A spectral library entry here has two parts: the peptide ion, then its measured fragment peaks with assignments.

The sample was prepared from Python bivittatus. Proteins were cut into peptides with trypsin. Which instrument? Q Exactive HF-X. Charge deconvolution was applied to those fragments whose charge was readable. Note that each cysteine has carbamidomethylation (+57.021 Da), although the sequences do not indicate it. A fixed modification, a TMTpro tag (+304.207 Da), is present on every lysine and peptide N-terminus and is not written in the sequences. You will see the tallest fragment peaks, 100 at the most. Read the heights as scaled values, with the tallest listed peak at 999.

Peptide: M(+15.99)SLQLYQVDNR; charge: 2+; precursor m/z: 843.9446
1687.874; 213 / 1672.854; 33 / 1669.852; 12 / 1653.846; 17 / 1623.883; 999 /
1605.861; 60 / 1579.850; 27 / 1553.802; 40 / 1532.769; 14 / 1530.754; 29 /
1526.742; 73 / 1494.735; 15 / 1491.746; 36 / 1466.760; 433 / 1462.747; 457 /
1451.734; 13 / 1448.737; 41 / 1445.719; 57 / 1399.724; 13 / 1394.727; 13 /
1391.703; 36 / 1335.731; 70 / 1319.677; 21 / 1291.637; 16 / 1261.614; 10 /
1244.609; 62 / 1236.642; 82 / 1184.624; 13 = b7 / 1178.601; 11 / 1177.732; 16 /
1174.582; 15 / 1149.607; 60 / 1121.634; 27 / 1090.534; 25 / 1056.568; 14 = b6 /
1035.518; 31 = y8 / 1018.492; 12 = y8-NH3 / 993.576; 25 / 992.573; 16 = b6-CH4SO / 908.465; 21 /
907.463; 12 = y7 / 894.508; 17 / 829.510; 51 = b5-CH4SO / 795.381; 16 / 794.379; 14 = y6 /
781.424; 21 / 780.460; 140 / 763.430; 45 / 716.427; 59 = b4-CH4SO / 652.367; 13 = b3 /
648.402; 13 / 631.315; 19 = y5 / 619.409; 24 / 592.327; 28 / 588.368; 19 = b3-CH4SO /
560.372; 12 / 539.281; 13 = b2 / 535.285; 16 / 521.288; 17 / 503.256; 12 = y4 /
501.335; 14 / 475.283; 18 = b2-CH4SO / 452.250; 41 = b1 / 451.320; 43 / 421.273; 18 /
418.298; 19 / 404.189; 21 = y3 / 388.287; 21 / 388.252; 61 / 387.162; 13 = y3-NH3 /
360.257; 17 / 323.225; 29 / 305.214; 67 = intact tag / 292.129; 14 / 289.162; 389 = y2 /
277.219; 41 / 276.216; 32 / 272.135; 60 = y2-NH3 / 255.109; 13 / 233.180; 43 /
232.177; 16 / 230.170; 66 / 175.119; 72 = y1 / 136.076; 26 = immonium Y / 115.087; 13 /
112.087; 12 = immonium R-NH3 / 110.072; 25
Reliability: confident, 99%

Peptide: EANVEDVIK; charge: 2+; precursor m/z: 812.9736
2806.515; 10 / 1624.938; 999 = p / 1606.923; 60 / 1468.819; 307 / 1463.803; 228 /
1451.800; 16 / 1447.782; 19 / 1445.786; 19 / 1395.775; 30 / 1392.766; 20 /
1363.787; 46 / 1320.734; 30 / 1191.694; 36 = y8 / 1174.629; 98 = b8 / 1120.657; 19 = y7 /
1061.543; 125 = b7 / 1033.549; 10 = a7 / 1006.614; 38 = y6 / 962.475; 186 = b6 / 907.542; 50 = y5 /
904.544; 13 / 847.447; 57 = b5 / 778.499; 55 = y4 / 775.500; 23 / 749.454; 11 /
718.406; 73 = b4 / 692.463; 20 / 690.411; 29 = a4 / 663.472; 97 = y3 / 632.394; 91 /
619.336; 77 = b3 / 604.399; 16 / 564.404; 133 = y2 / 533.326; 95 / 505.328; 16 /
505.294; 42 = b2 / 452.284; 19 / 451.320; 304 = y1 / 434.257; 112 = b1 / 420.241; 93 /
418.297; 17 / 406.262; 19 = a1 / 404.283; 10 / 388.289; 45 / 376.288; 22 /
376.251; 18 / 348.257; 25 / 323.225; 67 / 322.241; 16 / 305.214; 121 = intact tag /
288.203; 10 / 276.216; 47 / 248.193; 16 / 233.180; 80 / 232.177; 37 /
230.170; 172 / 209.988; 10 / 209.980; 14 / 179.170; 19 / 178.166; 12 /
175.119; 43 / 173.150; 15 / 136.076; 18 / 120.081; 12 / 110.072; 58
Reliability: confident, 99%